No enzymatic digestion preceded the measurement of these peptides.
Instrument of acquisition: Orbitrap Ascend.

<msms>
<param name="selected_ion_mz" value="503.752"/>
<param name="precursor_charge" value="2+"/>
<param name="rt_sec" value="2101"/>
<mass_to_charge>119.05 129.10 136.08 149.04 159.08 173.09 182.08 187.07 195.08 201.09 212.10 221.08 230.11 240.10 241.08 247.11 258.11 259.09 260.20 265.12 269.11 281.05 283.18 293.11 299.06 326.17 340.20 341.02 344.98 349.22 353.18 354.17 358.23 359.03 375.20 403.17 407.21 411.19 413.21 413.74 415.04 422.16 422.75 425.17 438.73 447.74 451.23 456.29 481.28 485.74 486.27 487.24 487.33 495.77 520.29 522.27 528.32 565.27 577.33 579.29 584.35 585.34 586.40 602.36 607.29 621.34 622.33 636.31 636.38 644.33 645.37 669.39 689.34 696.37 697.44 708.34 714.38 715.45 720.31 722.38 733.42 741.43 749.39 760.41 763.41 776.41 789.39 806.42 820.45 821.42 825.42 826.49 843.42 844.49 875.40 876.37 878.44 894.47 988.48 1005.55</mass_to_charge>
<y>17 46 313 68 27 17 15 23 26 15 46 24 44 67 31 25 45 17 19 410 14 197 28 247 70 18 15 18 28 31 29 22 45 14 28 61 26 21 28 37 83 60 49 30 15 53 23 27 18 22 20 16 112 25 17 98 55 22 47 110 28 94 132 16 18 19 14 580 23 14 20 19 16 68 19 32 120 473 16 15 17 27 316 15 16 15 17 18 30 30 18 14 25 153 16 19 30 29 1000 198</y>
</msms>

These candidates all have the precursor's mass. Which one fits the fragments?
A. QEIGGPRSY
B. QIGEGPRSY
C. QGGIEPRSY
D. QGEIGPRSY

A
How many b and y ions does each candidate match? 11 for A, 8 for B, 7 for C and 8 for D.

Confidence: 99%
Labelled peaks: y6 636.31, y7 749.39, imm(Y) 136.08, y5 579.29, y4 522.27, b2-18 240.10, GGP internal 212.10, b2 258.11, a2 230.11, b2-17 241.08, y8 878.44, b3-18 353.18, y7^2+ 375.20, b8^2+ 413.21, y3-18 407.21, b3-17 354.17, b4-17 411.19, b8 825.42, y1 182.08, y2 269.11
Likely co-fragmented peptide: YEEVARKL [z=2] - y2 260.20, b2 293.11, b3 422.16, y4 487.33, y5 586.40, y6 715.45, y7 844.49